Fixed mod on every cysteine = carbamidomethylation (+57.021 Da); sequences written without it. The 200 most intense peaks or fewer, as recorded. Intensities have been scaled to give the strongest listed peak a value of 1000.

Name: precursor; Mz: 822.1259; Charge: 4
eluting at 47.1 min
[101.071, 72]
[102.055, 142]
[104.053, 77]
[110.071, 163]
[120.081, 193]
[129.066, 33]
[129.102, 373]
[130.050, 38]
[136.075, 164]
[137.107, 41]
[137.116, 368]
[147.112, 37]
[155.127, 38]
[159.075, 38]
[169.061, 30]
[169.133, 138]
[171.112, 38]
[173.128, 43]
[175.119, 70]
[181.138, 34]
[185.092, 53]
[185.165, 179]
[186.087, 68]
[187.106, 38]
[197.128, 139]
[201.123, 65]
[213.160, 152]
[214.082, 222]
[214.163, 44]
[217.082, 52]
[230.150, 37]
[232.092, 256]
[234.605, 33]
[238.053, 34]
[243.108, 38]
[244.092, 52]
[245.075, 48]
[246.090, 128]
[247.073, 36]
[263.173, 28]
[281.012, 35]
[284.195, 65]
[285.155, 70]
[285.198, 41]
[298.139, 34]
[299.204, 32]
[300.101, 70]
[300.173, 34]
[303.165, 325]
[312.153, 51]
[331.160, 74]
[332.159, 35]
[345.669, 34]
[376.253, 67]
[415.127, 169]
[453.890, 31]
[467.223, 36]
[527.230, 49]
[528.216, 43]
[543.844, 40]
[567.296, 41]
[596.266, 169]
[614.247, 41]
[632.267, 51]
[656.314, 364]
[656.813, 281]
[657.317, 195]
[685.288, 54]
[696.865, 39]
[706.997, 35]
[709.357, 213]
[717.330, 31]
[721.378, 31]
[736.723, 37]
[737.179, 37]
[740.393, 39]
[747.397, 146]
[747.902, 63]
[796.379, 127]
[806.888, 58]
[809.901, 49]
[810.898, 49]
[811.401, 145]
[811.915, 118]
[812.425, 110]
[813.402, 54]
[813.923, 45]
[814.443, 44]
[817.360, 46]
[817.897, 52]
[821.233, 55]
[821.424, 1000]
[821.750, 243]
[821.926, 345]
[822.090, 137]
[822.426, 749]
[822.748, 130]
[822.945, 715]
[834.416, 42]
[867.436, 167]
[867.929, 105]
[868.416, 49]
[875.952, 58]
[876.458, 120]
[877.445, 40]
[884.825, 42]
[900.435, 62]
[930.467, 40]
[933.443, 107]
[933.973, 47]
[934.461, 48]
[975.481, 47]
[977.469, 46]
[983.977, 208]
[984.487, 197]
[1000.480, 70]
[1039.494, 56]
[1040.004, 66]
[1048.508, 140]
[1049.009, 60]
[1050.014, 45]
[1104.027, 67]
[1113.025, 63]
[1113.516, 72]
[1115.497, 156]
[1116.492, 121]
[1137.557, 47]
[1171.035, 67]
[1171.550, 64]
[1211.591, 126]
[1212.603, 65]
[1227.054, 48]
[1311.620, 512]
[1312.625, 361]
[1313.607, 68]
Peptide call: QGMDLSANQDEETDQETFQLEIDRDTKK with an M+1 precursor (prob. 85%)
Modifications: none
Chemical formula: C134H214N38O56S
Calculated mass: 3283.4787 Da
Explained intensity: 24%
Protein match: Fascin (FSCN1, Q16658)
Protein positions: 277-304
Taxon: Homo sapiens
Order not shown by the fragments: Q1-G2, M3-S6, A7-N8, Q9-D10, F18-D25, T26-K27
Peak identities: a1 (101.071) | immonium E (102.055) | immonium M (104.053) | immonium F (120.081) | y1-H2O (129.102) | y1 (147.112) | b2-NH3 (169.061) | b2 (186.087) | b3-NH3 (300.101) | y3 (376.253) | b4-NH3 (415.127) | b5-H2O (527.230) | b5-NH3 (528.216) | b6-H2O (614.247) | b6 (632.267) | y16+++ (656.314) | b7-H2O (685.288) | y11++ (696.865) | y12++ (747.397) | y12++ 13C (747.902) | y13++ (811.915) | b8 (817.360) | y14-NH3++ (867.436) | y14++ (875.952) | y14++ 13C (876.458) | y15++ (933.443) | y16-NH3++ (975.481) | y16++ (983.977) | y16++ 13C (984.487) | y17-H2O++ (1039.494) | y17-H2O++ 13C (1040.004) | y17++ (1048.508) | y17++ 13C (1049.009) | y18-H2O++ (1104.027) | y18++ (1113.025)

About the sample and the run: Source species: Homo sapiens. Recorded for this sample: material: cell lysate; method: SILAC, Q Exactive; silac pair: MCF-10A vs MCF-7. Proteins were cut into peptides with trypsin. Fragmented using HCD.